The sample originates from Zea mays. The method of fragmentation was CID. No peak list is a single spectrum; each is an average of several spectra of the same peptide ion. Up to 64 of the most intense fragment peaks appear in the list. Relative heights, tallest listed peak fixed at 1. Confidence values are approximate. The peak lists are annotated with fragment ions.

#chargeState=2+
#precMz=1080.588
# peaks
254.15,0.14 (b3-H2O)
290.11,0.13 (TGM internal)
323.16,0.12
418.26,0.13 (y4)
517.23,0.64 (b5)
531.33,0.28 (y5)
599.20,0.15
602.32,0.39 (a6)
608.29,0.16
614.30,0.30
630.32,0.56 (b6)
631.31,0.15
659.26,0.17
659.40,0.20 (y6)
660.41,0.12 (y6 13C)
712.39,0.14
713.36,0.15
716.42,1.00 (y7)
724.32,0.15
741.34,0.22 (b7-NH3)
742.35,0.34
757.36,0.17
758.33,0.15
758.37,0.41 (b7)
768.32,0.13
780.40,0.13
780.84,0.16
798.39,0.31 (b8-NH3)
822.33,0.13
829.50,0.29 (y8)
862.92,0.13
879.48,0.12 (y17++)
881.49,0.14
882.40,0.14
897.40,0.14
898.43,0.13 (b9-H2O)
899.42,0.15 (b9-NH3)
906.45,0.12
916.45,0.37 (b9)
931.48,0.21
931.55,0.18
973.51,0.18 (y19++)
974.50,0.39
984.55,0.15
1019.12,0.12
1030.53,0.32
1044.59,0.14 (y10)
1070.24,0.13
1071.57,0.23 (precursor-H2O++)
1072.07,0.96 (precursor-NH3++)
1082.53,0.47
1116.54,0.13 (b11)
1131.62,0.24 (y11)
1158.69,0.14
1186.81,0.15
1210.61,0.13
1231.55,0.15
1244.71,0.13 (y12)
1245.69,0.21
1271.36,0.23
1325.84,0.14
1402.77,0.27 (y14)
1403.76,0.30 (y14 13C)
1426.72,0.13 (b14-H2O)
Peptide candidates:
* LTGMNLQGTLSNTIGQLSALK - near certain
PTMs: none
Elemental formula: C92H162N26O31S
Calculated mass: 2159.1620 Da
Intensity explained: 56%